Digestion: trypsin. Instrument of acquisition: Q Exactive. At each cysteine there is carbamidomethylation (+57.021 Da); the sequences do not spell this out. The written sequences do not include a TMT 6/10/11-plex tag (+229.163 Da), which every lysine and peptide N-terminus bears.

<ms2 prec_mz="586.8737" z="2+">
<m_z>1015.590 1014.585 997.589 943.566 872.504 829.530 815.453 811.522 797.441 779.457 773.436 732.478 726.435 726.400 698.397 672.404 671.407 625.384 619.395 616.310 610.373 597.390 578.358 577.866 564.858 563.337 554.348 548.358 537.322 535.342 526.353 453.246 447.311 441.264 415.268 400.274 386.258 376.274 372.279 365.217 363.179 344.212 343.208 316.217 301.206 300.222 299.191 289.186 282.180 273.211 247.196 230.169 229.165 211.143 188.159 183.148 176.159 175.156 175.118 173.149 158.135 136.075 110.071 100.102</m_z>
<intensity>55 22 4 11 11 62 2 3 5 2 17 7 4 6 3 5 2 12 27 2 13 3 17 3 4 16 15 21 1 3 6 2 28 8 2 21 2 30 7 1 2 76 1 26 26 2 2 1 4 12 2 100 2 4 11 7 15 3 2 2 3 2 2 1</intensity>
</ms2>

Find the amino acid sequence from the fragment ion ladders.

The precursor ion at m/z 586.8737 carries charge 2+, so its neutral mass is 1171.733 Da.

Series: y; read from: C-terminus; start: water plus a proton (19.018):
y1 376.274: +357.256 = K(+229.16)
y2 447.311: +71.037 = A
y3 548.358: +101.047 = T
y4 619.395: +71.037 = A
y5 732.478: +113.083 = L/I
y6 829.530: +97.052 = P
Between the last y ion and the whole peptide (MH+): 343.21 = N with the terminal +229.16

With a proton (1.007) as the starting point, the b ladder from the N-terminus reads:
b1 344.212: +343.205 = N with the terminal +229.16
b2 441.264: +97.052 = P
b3 554.348: +113.084 = L/I
b4 625.384: +71.036 = A
b5 726.435: +101.051 = T
Last b ion to whole peptide (MH+, less water): 428.29 = tentatively A + K(+229.16), order unknown

The sequence assigned to this spectrum is NPLATAK, and its computed mass is 1171.733 Da. Telling L from I takes more than these masses.

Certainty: 0.99
Peak identities: {"230.169": "tag ion", "344.212": "b1", "829.530": "y6", "376.274": "y1", "447.311": "y2", "619.395": "y4", "316.217": "a1", "548.358": "y3", "578.358": "precursor-NH3^2", "554.348": "b3", "625.384": "b4", "441.264": "b2", "732.478": "y5", "183.148": "internal-PL-CO", "526.353": "a3", "726.435": "b5", "282.180": "internal-PLA", "211.143": "internal-PL", "577.866": "precursor-H2O^2", "811.522": "y6-H2O", "597.390": "a4", "415.268": "y6^2", "779.457": "b6-H2O", "537.322": "b3-NH3"}